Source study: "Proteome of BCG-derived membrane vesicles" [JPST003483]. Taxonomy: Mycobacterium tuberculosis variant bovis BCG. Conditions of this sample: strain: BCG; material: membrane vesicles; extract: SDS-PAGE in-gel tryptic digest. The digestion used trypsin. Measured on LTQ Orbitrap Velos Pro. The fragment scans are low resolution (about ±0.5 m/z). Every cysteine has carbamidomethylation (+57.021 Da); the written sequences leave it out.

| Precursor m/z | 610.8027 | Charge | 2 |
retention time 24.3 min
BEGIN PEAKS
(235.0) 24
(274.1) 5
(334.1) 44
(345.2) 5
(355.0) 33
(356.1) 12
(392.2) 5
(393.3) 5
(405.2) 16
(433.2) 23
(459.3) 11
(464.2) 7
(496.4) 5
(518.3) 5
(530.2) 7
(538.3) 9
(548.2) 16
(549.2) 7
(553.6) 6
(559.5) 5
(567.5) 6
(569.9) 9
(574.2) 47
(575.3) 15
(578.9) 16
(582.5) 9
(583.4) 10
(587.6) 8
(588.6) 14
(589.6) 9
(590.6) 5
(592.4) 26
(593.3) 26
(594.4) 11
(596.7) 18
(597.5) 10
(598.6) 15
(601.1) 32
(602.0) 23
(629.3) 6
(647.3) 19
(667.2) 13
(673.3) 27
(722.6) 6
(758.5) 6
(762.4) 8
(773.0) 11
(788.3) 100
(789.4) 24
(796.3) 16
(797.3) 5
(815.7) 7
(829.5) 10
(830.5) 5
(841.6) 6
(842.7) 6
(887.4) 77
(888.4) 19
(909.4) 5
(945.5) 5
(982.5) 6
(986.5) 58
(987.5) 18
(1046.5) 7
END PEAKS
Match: SM(ox)VVDVDNAVR (confident, 99%)
Mods: oxidation on M2 | Chemical formula: C49H85N15O19S | Calculated monoisotopic mass: 1219.5867 Da | Mass error: +3.4 ppm | Share of listed intensity explained: 57% | Protein match: UPF0603 protein Rv2345 (Rv2345, P9WFJ5) | Observed mass: 1219.591 Da
Ion assignments:
235.0: b2
274.1: y2
334.1: b3
345.2: y3
405.2: a4
433.2: b4
459.3: y4
530.2: b5-H2O
548.2: b5
549.2: b5 isotope
567.5: y10^2+
574.2: y5
575.3: y5 isotope
629.3: b6-H2O
647.3: b6
673.3: y6
762.4: b7
788.3: y7
789.4: y7 isotope
887.4: y8
888.4: y8 isotope
986.5: y9
987.5: y9 isotope
1046.5: b10